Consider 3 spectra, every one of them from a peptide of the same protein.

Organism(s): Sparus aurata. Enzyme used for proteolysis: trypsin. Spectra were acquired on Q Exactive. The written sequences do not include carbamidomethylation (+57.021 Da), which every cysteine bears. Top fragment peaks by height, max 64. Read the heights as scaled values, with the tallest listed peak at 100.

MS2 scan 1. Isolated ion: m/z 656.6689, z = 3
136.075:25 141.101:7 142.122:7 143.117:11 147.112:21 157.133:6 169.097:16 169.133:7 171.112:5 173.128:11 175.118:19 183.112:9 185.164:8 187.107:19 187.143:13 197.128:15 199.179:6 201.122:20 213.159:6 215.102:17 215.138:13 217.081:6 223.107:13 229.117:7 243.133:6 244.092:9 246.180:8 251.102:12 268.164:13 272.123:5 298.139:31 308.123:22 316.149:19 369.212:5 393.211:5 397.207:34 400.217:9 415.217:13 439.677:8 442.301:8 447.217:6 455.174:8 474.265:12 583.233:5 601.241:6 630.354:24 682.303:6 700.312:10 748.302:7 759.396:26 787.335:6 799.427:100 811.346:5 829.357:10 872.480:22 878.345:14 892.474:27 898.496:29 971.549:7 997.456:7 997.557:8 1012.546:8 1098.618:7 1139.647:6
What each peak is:
y1: 147.112
y2: 246.180
y6: 630.354
y7: 759.396
y8: 872.480
y9: 971.549
y11: 1139.647
b5: 601.241
b6: 700.312
b7: 829.357
b4-18: 455.174
b5-18: 583.233
b6-18: 682.303
b7-18: 811.346
a2: 217.081
PAV internal: 268.164
EPA internal: 298.139
VEPA internal: 397.207
Sequences that fit: {"EDLDQVEPAVIEAQNAVK": 0.99}
Apparently also in the isolation window: DVTVVPIDIADR (2+, m/z 656.86): y1 175.118, b2 215.102, b3 316.149, b4 415.217, y4 474.265, y7 799.427, y8 898.496, y9 997.557, y10 1098.618

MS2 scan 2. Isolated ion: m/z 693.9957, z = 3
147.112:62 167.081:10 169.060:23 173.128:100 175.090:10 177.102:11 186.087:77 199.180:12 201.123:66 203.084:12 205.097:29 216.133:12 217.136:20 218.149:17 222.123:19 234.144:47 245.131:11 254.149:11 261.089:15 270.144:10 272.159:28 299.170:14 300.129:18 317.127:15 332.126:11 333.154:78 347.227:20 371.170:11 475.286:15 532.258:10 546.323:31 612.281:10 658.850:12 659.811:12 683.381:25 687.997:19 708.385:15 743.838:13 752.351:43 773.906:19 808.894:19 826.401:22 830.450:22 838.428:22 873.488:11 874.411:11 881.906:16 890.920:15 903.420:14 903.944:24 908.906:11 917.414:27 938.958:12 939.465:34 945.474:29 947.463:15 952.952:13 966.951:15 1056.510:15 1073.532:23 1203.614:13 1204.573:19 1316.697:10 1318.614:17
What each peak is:
y1: 147.112
y2: 234.144
y3: 347.227
y4: 475.286
y5: 546.323
y6: 683.381
y7: 830.450
y8: 945.474
y9: 1073.532
y10: 1204.573
y11: 1318.614
y11^2: 659.811
y13^2: 752.351
y14^2: 808.894
y15^2: 874.411
y17^2: 966.951
b2: 205.097
b3: 333.154
y2-18: 216.133
y9-17: 1056.510
y13-17^2: 743.838
a2: 177.102
IS-28 internal: 173.128
GQ internal: 186.087
IS internal: 201.123
ML-28 internal: 217.136
ML internal: 245.131
LGQ internal: 299.170
GQN internal: 300.129
GQM internal: 317.127
Sequences that fit: {"FGQMLGQNMQDFHAQISK": 0.99}

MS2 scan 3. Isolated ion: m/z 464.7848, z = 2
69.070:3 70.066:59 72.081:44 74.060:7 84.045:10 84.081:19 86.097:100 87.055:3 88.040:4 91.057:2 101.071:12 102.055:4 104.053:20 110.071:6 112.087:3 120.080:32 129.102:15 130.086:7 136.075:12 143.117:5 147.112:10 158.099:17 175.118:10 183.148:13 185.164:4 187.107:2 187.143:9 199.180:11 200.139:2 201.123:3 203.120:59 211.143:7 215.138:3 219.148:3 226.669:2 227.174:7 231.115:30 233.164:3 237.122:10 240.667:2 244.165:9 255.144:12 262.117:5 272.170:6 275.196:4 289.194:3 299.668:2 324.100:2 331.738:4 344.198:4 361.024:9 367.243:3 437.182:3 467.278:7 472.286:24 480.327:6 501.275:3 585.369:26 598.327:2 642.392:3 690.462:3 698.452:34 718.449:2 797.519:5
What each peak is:
y1: 175.118
y2: 272.170
y4: 472.286
y5: 585.369
y6: 698.452
y7: 797.519
b2: 231.115
b3: 344.198
y2-17: 255.144
y3-18: 367.243
a2: 203.120
LP-28 internal: 183.148
IL-28 internal: 199.180
LS internal: 201.123
LP internal: 211.143
IL internal: 227.174
imm. P: 70.066
imm. V: 72.081
imm. L/I: 86.097
imm. M: 104.053
imm. R-17: 112.087
Sequences that fit: {"MVILSLPR": 0.99}

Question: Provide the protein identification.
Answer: Cytoplasmic dynein 1 heavy chain 1 (DYNC1H1, A0A671V6I0).